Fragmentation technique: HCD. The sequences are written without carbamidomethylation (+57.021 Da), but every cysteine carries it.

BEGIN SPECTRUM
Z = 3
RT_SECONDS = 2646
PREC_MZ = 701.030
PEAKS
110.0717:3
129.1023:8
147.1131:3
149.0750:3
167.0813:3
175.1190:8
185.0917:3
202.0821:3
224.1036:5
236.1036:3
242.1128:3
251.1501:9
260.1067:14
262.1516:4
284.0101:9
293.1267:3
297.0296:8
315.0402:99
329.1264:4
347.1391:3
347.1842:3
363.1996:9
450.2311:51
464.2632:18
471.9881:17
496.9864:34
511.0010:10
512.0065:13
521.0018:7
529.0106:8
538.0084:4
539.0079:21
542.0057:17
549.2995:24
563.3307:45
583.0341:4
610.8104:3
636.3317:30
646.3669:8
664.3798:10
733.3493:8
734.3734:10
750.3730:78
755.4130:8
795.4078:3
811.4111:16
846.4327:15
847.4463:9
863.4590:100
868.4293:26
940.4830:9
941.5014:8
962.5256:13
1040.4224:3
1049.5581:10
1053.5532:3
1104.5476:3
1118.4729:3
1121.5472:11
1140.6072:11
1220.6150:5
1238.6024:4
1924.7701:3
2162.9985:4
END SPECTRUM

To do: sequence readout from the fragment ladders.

A neutral mass of 2100.068 Da follows from the precursor at m/z 701.030 with charge 3+.

The y-ion series, read from the C-terminus, with a start of 19.018 (water plus a proton):
y1 175.1190: +156.1012 = R
y2 262.1516: +87.0326 = S
y3 363.1996: +101.0480 = T
y4 450.2311: +87.0315 = S
y5 549.2995: +99.0684 = V
y6 636.3317: +87.0322 = S
y7 750.3730: +114.0413 = N
y8 863.4590: +113.0860 = L/I
y9 962.5256: +99.0666 = V
y10 1049.5581: +87.0325 = S
From the last y ion to the intact peptide (MH+): 1051.52 = a gap (residues unknown)

b series from the N-terminal end, starting value H+ (1.007):
b2 251.1501: +250.1428 = maybe H + L/I; order not shown
b4 464.2632: +213.1131 = maybe G + R, or N + V; order not shown
b5 563.3307: +99.0675 = V
b6 664.3798: +101.0491 = T
b7 811.4111: +147.0313 = M(+15.99)
b8 868.4293: +57.0182 = G

Across the two ladders, b 868.4293 to the complement of y 1049.5581: 184.10 = maybe P + S; order not shown

These singly charged ions give only part of the sequence: [250.1428][213.1131]VTM[Oxidation]G[184.10]SVLNSVSTSR. L = Leu or Ile.

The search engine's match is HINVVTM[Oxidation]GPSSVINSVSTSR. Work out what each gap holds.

HI accounts for the 250.1428 gap (calc. 250.143).
NV accounts for the 213.1131 gap (calc. 213.111).
PS accounts for the 184.10 gap (calc. 184.085).
The whole peptide comes to 2100.063 Da, against 2100.068 measured.

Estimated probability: 99%
Explained peaks: imm H = 110.0717; PS-H2O internal = 167.0813; y1+ = 175.1190; PS internal = 185.0917; NS internal = 202.0821; GPS-H2O internal = 224.1036; GPS internal = 242.1128; b2+ = 251.1501; y2+ = 262.1516; b3-H2O+ = 347.1842; y3+ = 363.1996; y4+ = 450.2311; b4+ = 464.2632; y5+ = 549.2995; b5+ = 563.3307; b12-H2O++ = 610.8104; y6+ = 636.3317; b6-H2O+ = 646.3669; b6+ = 664.3798; y7-NH3+ = 733.3493; y7+ = 750.3730; b7+ = 811.4111; y8-NH3+ = 846.4327; y8+ = 863.4590; b8+ = 868.4293; y9+ = 962.5256; y10+ = 1049.5581; b11-H2O+ = 1121.5472; b12-H2O+ = 1220.6150